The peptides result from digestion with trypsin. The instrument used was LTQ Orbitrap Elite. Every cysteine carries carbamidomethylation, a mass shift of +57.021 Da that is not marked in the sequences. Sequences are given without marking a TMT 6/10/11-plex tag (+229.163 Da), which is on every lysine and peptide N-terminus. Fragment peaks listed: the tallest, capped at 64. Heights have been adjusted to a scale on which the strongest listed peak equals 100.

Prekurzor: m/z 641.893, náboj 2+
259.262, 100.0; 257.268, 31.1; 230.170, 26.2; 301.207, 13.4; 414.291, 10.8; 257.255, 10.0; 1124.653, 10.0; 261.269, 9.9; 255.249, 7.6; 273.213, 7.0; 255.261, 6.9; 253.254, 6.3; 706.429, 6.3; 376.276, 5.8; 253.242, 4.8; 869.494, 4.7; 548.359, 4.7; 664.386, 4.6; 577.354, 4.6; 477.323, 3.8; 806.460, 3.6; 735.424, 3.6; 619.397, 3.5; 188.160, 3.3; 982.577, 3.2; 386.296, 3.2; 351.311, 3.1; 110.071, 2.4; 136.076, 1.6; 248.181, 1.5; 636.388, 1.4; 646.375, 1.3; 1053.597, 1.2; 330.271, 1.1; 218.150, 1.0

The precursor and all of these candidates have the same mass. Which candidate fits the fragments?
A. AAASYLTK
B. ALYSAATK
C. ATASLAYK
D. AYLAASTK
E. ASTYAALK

B
Totals of matched b and y ions: 5 for A, 13 for B, 3 for C, 7 for D and 3 for E.

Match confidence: high
Interpreted peaks: 376.276 -> y1 +K, 477.323 -> y2 +T, 548.359 -> y3 +A, 619.397 -> y4 +A, 706.429 -> y5 +S, 869.494 -> y6 +Y, 982.577 -> y7 +L, 301.207 -> b1 +A, 414.291 -> b2 +L, 577.354 -> b3 +Y, 664.386 -> b4 +S, 735.424 -> b5 +A, 806.460 -> b6 +A, 646.375 -> b4-H2O, 273.213 -> a1, 386.296 -> a2, 636.388 -> a4, 136.076 -> imm. Y, 230.170 -> cleaved tag